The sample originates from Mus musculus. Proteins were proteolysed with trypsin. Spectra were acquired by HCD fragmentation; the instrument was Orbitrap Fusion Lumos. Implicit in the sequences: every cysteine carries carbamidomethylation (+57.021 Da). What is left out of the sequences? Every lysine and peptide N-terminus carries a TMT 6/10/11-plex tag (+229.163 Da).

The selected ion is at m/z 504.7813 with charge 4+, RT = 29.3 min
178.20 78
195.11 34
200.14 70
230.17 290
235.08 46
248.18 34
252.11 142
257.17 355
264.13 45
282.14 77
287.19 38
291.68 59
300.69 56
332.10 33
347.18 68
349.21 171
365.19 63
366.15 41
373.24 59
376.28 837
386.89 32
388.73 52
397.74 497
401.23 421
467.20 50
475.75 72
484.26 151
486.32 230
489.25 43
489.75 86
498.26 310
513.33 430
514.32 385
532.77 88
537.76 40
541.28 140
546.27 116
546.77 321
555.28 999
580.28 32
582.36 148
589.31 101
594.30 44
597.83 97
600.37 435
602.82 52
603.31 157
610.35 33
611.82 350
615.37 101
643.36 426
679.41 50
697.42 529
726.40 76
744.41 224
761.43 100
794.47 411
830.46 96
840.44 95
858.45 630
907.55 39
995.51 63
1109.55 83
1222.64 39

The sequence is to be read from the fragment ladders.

Converting the precursor at m/z 504.7813 (4+) to neutral mass gives 2015.096 Da.

We read the y series from the C-terminus, starting from water plus a proton (19.018):
y1 376.28: +357.26 = K(+229.16)
y2 513.33: +137.05 = H
y3 600.37: +87.04 = S
y4 697.42: +97.05 = P
y5 794.47: +97.05 = P
y6 907.55: +113.08 = L/I
The last y ion falls 1108.55 short of MH+, which corresponds to unidentified residues

b ions, from the N-terminus, starting at a proton (1.007):
b1 287.19: +286.18 = G with the terminal +229.16
b2 401.23: +114.04 = N
b3 514.32: +113.09 = L/I
b4 643.36: +129.04 = E
b5 744.41: +101.05 = T
b6 858.45: +114.04 = N
b7 995.51: +137.06 = H
b8 1109.55: +114.04 = N
b9 1222.64: +113.09 = L/I

matched_peptide = GNIETNHNLPPSHK; calculated_mass = 2015.095 Da. Telling L from I takes more than these masses.

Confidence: 99%
What each peak is: 195.11 -> internal PP, 230.17 -> intact tag, 252.11 -> internal NH, 257.17 -> y2++, 264.13 -> internal PPS-H2O, 282.14 -> internal PPS, 287.19 -> b1, 291.68 -> y3-H2O++, 300.69 -> y3++, 349.21 -> y4++, 365.19 -> internal HNL, 366.15 -> internal NHN, 373.24 -> a2, 376.28 -> y1, 386.89 -> y8+++, 388.73 -> y5-H2O++, 397.74 -> y5++, 401.23 -> b2, 467.20 -> internal TNHN, 486.32 -> a3, 489.25 -> b7-H2O++, 489.75 -> b7-NH3++, 498.26 -> b7++, 513.33 -> y2, 514.32 -> b3, 546.27 -> b8-H2O++, 546.77 -> b8-NH3++, 555.28 -> b8++, 582.36 -> y3-H2O, 600.37 -> y3, 602.82 -> b9-H2O++, 603.31 -> b9-NH3++, 611.82 -> b9++, 615.37 -> a4, 643.36 -> b4, 679.41 -> y4-H2O, 697.42 -> y4, 726.40 -> b5-H2O, 744.41 -> b5, 794.47 -> y5, 830.46 -> a6, 840.44 -> b6-H2O, 858.45 -> b6, 907.55 -> y6, 995.51 -> b7, 1109.55 -> b8, 1222.64 -> b9